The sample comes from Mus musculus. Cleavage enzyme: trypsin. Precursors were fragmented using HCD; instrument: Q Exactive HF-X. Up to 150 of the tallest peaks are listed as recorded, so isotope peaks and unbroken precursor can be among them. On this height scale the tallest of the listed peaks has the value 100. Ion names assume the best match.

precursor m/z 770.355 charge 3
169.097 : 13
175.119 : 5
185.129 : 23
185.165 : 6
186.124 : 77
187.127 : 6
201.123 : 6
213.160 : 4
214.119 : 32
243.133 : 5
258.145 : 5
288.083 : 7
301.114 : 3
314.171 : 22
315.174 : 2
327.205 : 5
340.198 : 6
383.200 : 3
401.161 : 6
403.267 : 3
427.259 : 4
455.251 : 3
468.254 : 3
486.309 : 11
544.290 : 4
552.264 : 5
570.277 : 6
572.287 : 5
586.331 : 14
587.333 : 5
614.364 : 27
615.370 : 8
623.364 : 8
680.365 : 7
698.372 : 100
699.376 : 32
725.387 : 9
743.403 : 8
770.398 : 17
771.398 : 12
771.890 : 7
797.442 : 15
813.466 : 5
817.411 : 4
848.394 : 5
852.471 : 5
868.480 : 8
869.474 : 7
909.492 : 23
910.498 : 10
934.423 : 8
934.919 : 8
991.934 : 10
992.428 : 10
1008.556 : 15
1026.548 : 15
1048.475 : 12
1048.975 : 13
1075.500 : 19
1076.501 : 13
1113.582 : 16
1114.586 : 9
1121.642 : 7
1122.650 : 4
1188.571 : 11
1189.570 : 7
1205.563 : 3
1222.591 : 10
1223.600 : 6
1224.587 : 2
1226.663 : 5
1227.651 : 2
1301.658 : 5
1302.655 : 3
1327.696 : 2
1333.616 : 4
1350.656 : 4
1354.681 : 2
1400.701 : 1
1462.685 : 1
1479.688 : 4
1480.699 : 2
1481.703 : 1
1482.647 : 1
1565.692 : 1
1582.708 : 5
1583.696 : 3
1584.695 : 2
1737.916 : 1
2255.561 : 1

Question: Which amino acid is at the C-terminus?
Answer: Lysine (K).

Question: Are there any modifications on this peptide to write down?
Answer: No modifications to list.

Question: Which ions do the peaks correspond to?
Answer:
y(3) 403.267
y(5) 614.364
y(6) 743.403
y(10) 1222.591
y(11) 1350.656
y(12) 1479.688
y(13) 1582.708
y(14)^2 848.394
y(16)^2 934.423
y(17)^2 991.934
y(18)^2 1048.475
b(2) 214.119
b(3) 327.205
y(2)-17 258.145
y(6)-18 725.387
y(10)-17 1205.563
y(11)-17 1333.616
y(12)-17 1462.685
y(13)-17 1565.692
a(2) 186.124
int DGD 288.083
int PNK 340.198
int PNKQ 468.254
a(2) M+1 187.127
y(5) M+1 615.370
y(16)^2 M+1 934.919
y(17)^2 M+1 992.428
y(18)^2 M+1 1048.975
y(10) M+1 1223.600
y(12) M+1 1480.699
y(12) M+2 1481.703

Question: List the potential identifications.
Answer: NVIDGDLCEQFNSMEPNKQK - 99%
Another precursor seems to contribute: SISFHPSGDFILVGTQHPTLR/3 at m/z 770.41, with y(1) 175.119, b(2) 201.123, b(5) 572.287, y(5) 623.364, y(7) 852.471, y(8) 909.492, y(9) 1008.556, y(10) 1121.642, b(11) 1188.571, b(12) 1301.658